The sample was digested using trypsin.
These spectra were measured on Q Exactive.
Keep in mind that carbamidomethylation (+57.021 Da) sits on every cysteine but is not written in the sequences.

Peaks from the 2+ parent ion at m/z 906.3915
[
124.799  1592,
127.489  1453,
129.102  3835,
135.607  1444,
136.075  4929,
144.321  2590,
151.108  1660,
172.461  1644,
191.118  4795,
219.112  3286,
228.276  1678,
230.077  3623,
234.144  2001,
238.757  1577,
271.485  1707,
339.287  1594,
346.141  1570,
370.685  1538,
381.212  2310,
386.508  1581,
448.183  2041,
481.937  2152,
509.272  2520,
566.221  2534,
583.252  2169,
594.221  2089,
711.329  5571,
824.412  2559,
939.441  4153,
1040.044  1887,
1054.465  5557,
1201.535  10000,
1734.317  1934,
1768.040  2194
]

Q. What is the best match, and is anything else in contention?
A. FADNYFDDISDQFSK
Confidence: 0.99

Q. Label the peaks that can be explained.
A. y1-H2O at 129.102, Y immonium at 136.075, a2 at 191.118, b2 at 219.112, internal DN at 230.077, y2 at 234.144, y3 at 381.212, b4 at 448.183, y4 at 509.272, b5-NH3 at 594.221, y6 at 711.329, y7 at 824.412, y8 at 939.441, y9 at 1054.465, y10 at 1201.535

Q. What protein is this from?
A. Interferon-induced protein 44-like (LOC115591089, A0A671V4W5), residues 533 to 547.

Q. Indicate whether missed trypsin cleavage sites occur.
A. No site was missed.

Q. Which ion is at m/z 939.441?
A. m/z 939.441 is labelled y8, which refers to the last 8 residues (DISDQFSK), charge 1+.

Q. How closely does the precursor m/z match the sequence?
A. Error in ppm: -0.1 (calculated m/z 906.3916).